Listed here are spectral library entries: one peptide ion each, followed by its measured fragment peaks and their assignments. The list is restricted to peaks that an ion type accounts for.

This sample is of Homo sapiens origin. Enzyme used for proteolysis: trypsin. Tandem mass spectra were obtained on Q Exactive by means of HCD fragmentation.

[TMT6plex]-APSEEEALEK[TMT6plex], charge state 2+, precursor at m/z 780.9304
102.06/3 "imm E"
157.10/4 "int(PS-CO)"
167.08/3 "int(PS-H2O)"
185.09/4 "int(PS)"
230.17/100 "cleaved tag"
273.21/41 "a1"
296.12/3 "int(PSE-H2O)"
301.21/54 "b1"
314.13/6 "int(PSE)"
376.28/40 "y1"
398.26/3 "b2"
443.18/7 "int(PSEE)"
457.30/1 "a3"
485.29/4 "b3"
487.31/1 "y2-H2O"
505.32/21 "y2"
572.22/8 "int(PSEEE)"
586.34/3 "a4"
614.34/11 "b4"
618.40/18 "y3"
630.83/5 "y9++"
643.26/10 "int(PSEEEA)"
689.44/20 "y4"
715.38/3 "a5"
743.38/10 "b5"
771.93/5 "precursor-H2O++"
800.47/2 "y5-H2O"
818.48/10 "y5"
844.42/5 "a6"
872.42/16 "b6"
915.47/3 "a7"
929.51/2 "y6-H2O"
943.46/17 "b7"
947.52/12 "y6"
1056.54/10 "b8"
1076.57/5 "y7"
1163.60/5 "y8"
1185.58/10 "b9"
1242.64/4 "y9-H2O"
1260.65/42 "y9"
Certainty: very strong, 99%

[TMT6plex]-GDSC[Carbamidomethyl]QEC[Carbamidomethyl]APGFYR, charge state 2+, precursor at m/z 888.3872
101.07/10 "imm Q"
102.06/6 "imm E"
112.09/23 "imm R-NH3"
120.08/24 "imm F"
133.04/27 "imm C(cam)"
136.08/42 "imm Y"
155.08/39 "int(PG)"
158.09/20 "y1-NH3"
175.12/100 "y1"
230.17/95 "cleaved tag"
259.20/15 "a1"
287.19/21 "b1"
302.15/38 "int(PGF)"
321.15/32 "y2-NH3"
338.18/18 "y2"
402.22/100 "b2"
461.26/9 "a3"
465.21/11 "int(PGFY)"
468.22/9 "y3-NH3"
489.25/21 "b3"
621.28/25 "a4"
622.30/62 "y5-NH3"
639.32/71 "y5"
649.28/40 "b4"
710.36/25 "y6"
749.35/21 "a5"
777.34/38 "b5"
870.39/39 "y7"
878.39/18 "a6"
906.38/53 "b6"
999.44/21 "y8"
1038.42/41 "a7"
1066.41/46 "b7"
1109.46/28 "a8"
1127.49/14 "y9"
1137.45/45 "b8"
1287.52/10 "y10"
1291.52/10 "b10"
1374.55/65 "y11"
1489.58/6 "y12"
Certainty: very strong, 99%

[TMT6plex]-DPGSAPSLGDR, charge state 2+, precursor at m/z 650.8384
112.09/7 "imm R-NH3"
155.08/3 "int(PG)"
158.09/9 "y1-NH3"
167.08/3 "int(PS-H2O)"
175.12/44 "y1"
185.09/6 "int(PS)"
230.17/29 "cleaved tag"
242.11/2 "int(PGS)"
273.12/3 "y2-NH3"
313.15/3 "int(PGSA)"
330.14/3 "y3-NH3"
345.20/54 "b1"
347.16/1 "y3"
443.22/3 "y4-NH3"
470.22/5 "int(PSLGD)"
499.27/2 "b3"
558.31/3 "a4"
568.29/1 "b4-H2O"
586.30/10 "b4"
627.31/4 "y6-NH3"
629.35/5 "a5"
639.33/3 "b5-H2O"
641.83/5 "precursor-H2O++"
644.33/9 "y6"
657.34/16 "b5"
715.38/5 "y7"
802.40/3 "y8"
813.43/3 "a7"
823.42/4 "b7-H2O"
841.42/7 "b7"
859.43/5 "y9"
938.47/6 "y10-H2O"
939.46/5 "y10-NH3"
956.48/100 "y10"
1126.55/6 "b10"
Certainty: very strong, 99%

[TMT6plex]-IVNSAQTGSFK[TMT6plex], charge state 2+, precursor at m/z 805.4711
120.08/3 "imm F"
230.17/100 "cleaved tag"
315.26/31 "a1"
343.25/47 "b1"
376.28/27 "y1"
414.33/5 "a2"
442.32/23 "b2"
523.34/12 "y2"
528.37/4 "a3"
556.37/18 "b3"
610.38/9 "y3"
615.40/5 "a4"
625.39/3 "b4-H2O"
643.40/16 "b4"
667.40/18 "y4"
686.44/5 "a5"
714.43/14 "b5"
768.45/20 "y5"
796.46/7 "precursor-H2O++"
796.96/9 "precursor-NH3++"
814.50/4 "a6"
842.49/13 "b6"
878.49/3 "y6-H2O"
879.48/5 "y6-NH3"
896.50/10 "y6"
943.54/6 "b7"
967.54/11 "y7"
1054.57/10 "y8"
1087.59/4 "b9"
1150.60/2 "y9-H2O"
1151.59/3 "y9-NH3"
1168.62/16 "y9"
1234.66/3 "b10"
1267.68/14 "y10"
Certainty: very strong, 99%

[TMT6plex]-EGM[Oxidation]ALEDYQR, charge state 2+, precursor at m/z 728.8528
101.07/7 "imm Q"
102.06/7 "imm E"
112.09/6 "imm R-NH3"
136.08/30 "imm Y"
158.09/3 "y1-NH3"
175.12/40 "y1"
230.17/43 "cleaved tag"
286.15/7 "y2-NH3"
331.22/18 "a1"
359.21/14 "b1"
416.24/6 "b2"
449.22/2 "y3-NH3"
466.24/60 "y3"
499.27/6 "b3-CH4SO"
563.27/2 "b3"
570.31/14 "b4-CH4SO"
581.27/11 "y4"
634.31/5 "b4"
683.39/13 "b5-CH4SO"
696.85/100 "precursor-CH4SO++"
812.44/11 "b6-CH4SO"
823.40/3 "y6"
894.43/12 "y7"
927.46/37 "b7-CH4SO"
977.47/2 "y8-CH4SO"
991.46/6 "b7"
1034.50/16 "y9-CH4SO"
1090.53/6 "b8-CH4SO"
Certainty: very strong, 99%

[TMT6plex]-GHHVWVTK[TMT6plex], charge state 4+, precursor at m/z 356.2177
110.07/100 "imm H"
159.09/24 "imm W"
209.14/6 "int(HV-CO)"
230.17/18 "cleaved tag"
237.13/2 "int(HV)"
259.20/1 "a1"
281.16/37 "b3++"
282.82/1 "b5+++"
287.19/5 "b1"
330.69/8 "b4++"
376.27/47 "y1"
396.25/11 "a2"
423.73/1 "b5++"
424.25/54 "b2"
459.31/2 "y2-H2O"
477.32/25 "y2"
533.31/6 "a3"
561.31/17 "b3"
660.37/4 "b4"
Certainty: very strong, 99%